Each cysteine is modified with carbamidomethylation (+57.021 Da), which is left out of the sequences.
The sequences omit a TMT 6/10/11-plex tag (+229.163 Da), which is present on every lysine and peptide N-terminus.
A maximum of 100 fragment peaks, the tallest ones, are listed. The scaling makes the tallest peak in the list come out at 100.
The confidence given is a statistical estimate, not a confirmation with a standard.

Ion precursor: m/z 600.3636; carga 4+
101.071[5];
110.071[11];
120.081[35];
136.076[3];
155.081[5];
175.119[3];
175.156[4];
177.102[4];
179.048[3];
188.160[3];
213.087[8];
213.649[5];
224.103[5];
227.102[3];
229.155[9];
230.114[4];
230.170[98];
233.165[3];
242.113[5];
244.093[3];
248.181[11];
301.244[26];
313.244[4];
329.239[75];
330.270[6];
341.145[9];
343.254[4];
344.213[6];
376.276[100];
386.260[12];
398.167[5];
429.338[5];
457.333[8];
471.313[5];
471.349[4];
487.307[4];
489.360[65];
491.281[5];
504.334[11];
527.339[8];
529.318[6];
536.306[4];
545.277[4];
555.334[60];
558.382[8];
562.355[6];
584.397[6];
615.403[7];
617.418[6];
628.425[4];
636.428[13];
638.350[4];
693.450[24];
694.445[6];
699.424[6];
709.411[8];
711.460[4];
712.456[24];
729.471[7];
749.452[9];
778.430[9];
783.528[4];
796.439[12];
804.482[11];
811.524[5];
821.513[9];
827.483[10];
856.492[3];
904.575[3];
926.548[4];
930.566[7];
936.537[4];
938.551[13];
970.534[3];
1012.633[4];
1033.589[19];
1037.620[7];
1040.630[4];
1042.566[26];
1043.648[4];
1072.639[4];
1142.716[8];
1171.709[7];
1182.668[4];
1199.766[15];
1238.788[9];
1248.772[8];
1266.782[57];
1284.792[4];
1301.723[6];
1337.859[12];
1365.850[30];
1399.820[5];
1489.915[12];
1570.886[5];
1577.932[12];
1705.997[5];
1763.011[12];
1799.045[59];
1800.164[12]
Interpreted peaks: 101.071 immonium Q, 120.081 immonium F, 155.081 internal-PG, 213.087 internal-PD, 224.103 internal-PGS-H2O, 227.102 internal-PE, 230.170 intact tag, 242.113 internal-PGS, 244.093 internal-DQ, 301.244 a1, 329.239 b1, 341.145 internal-PDQ, 376.276 y1, 398.167 internal-PDQG, 429.338 internal-KV-CO, 457.333 internal-KV, 471.349 y2-H2O, 489.360 y2, 527.339 a3, 555.334 b3, 558.382 internal-SIK, 615.403 internal-GSIK, 636.428 y3, 693.450 y4, 709.411 b5, 712.456 internal-PGSIK, 778.430 b6-H2O, 796.439 b6, 804.482 y5-NH3, 811.524 internal-PGSIKV, 821.513 y5, 936.537 y6, 1033.589 y7, 1238.788 a8, 1248.772 b8-H2O, 1266.782 b8, 1337.859 a9, 1365.850 b9, 1489.915 y9, 1577.932 b11, 1705.997 b12, 1763.011 b13
Suggested sequence: VPEPGSIKVPDQGFIK [99%]
PTMs: only the fixed ones; Elemental formula: C103[13C]12H187N22[15N]3O29; Monoisotopic mass: 2397.4240 Da; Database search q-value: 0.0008; Taxon: Homo sapiens; Order taken from the database: P2-E3, P4-G5

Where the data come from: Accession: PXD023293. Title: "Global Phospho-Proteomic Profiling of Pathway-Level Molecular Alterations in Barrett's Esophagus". organism=Homo sapiens. Recorded for this sample: material: esophageal biopsy; multiplexed: Barrett's esophagus, paired adjacent normal and non-Barrett's control biopsies. Protease used: trypsin. Note that the instrument was Q Exactive HF-X. These are deconvoluted peaks, so an ion of higher charge, the precursor included, can appear at its 1+ m/z.